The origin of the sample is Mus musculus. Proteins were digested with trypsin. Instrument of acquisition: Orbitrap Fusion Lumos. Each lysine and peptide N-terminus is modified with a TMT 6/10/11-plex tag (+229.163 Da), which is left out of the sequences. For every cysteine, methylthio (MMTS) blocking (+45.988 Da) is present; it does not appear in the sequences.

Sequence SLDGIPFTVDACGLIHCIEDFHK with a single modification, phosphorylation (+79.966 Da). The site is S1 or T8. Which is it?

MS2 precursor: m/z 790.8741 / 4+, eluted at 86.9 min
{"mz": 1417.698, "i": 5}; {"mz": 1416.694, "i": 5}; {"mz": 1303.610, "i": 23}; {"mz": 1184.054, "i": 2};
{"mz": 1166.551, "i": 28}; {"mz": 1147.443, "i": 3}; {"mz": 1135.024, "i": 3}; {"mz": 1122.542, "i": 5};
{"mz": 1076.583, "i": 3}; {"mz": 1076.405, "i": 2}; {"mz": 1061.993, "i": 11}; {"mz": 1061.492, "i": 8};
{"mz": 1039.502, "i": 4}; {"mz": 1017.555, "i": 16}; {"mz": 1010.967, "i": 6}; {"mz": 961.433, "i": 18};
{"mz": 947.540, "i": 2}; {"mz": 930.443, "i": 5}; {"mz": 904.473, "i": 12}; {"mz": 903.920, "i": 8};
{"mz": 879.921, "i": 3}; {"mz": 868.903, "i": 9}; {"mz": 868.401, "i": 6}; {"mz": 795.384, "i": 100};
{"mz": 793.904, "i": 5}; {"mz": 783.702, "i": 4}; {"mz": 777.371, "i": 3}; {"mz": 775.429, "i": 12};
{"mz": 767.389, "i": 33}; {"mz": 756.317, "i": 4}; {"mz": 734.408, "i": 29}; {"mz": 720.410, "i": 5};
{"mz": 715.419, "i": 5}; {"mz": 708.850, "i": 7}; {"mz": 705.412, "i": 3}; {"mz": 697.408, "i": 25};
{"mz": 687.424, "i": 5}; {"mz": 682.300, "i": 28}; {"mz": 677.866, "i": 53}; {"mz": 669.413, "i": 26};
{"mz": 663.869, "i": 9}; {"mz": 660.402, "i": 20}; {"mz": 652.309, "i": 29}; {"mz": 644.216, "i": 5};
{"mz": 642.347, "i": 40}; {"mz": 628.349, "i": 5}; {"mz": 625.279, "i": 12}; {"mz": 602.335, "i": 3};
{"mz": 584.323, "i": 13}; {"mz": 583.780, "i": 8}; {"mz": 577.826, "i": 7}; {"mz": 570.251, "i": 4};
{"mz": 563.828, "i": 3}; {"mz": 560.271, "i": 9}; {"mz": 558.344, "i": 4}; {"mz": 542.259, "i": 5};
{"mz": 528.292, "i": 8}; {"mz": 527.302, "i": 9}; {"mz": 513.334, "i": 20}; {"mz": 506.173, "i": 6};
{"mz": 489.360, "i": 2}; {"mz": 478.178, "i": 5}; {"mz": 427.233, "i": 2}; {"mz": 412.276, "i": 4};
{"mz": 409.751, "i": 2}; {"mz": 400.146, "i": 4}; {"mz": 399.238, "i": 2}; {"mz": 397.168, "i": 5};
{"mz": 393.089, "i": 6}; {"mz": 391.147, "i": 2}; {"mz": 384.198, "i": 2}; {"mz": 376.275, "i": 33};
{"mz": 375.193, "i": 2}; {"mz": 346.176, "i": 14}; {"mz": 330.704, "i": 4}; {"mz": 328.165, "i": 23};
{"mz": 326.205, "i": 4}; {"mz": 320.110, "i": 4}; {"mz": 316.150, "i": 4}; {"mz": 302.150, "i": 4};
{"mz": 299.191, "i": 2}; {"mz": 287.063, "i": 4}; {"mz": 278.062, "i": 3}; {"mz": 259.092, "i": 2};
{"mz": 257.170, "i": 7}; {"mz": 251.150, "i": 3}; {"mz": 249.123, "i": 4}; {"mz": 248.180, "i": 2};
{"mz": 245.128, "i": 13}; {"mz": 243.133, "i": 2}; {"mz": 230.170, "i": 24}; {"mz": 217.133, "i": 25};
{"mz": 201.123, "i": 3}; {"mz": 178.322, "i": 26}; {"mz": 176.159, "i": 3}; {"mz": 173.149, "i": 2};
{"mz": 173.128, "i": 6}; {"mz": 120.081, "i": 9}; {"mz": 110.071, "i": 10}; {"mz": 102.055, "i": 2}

Looking at b3 at 625.279, b4 at 682.300 and b5 at 795.384, the match is with S1, not with T8. S1 carries the modification: S[+79.9663]LDGIPFTVDACGLIHCIEDFHK.

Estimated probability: 0.99
Matched peaks: [(795.38, "b5"), (376.28, "y1"), (767.39, "a5"), (652.31, "y8(2+)"), (682.30, "b4"), (1166.55, "y7"), (697.41, "b5-H3PO4"), (217.13, "internal PF-CO"), (230.17, "intact tag"), (328.17, "internal PFT-H2O"), (1303.61, "y8"), (513.33, "y2"), (660.40, "y3"), (961.43, "y14(2+)"), (1017.56, "y6"), (346.18, "internal PFT"), (584.32, "b4-H3PO4"), (245.13, "internal PF"), (625.28, "b3"), (775.43, "y4"), (904.47, "y5"), (1061.99, "y16(2+)+i"), (110.07, "immonium H"), (868.90, "y12(2+)+i"), (560.27, "internal PFTVD"), (120.08, "immonium F"), (527.30, "b3-H3PO4"), (583.78, "y7(2+)"), (903.92, "y13(2+)"), (1061.49, "y16(2+)"), (257.17, "y2(2+)"), (708.85, "y9(2+)"), (393.09, "internal DACG"), (173.13, "internal TV-CO"), (1010.97, "y15(2+)"), (868.40, "y12(2+)"), (1417.70, "y9+i"), (793.90, "y11(2+)"), (1122.54, "b8-H2O"), (1416.69, "y9"), (397.17, "b1"), (1039.50, "b7"), (400.15, "internal IHC"), (287.06, "internal HC"), (330.70, "y3(2+)"), (316.15, "internal TVD"), (412.28, "b2-H3PO4"), (249.12, "internal FT"), (320.11, "internal CGL"), (1135.02, "y17(2+)"), (251.15, "internal IH"), (777.37, "b5-H2O"), (201.12, "internal TV"), (278.06, "internal ACG"), (243.13, "internal IE"), (102.06, "immonium E"), (391.15, "internal ACGL")]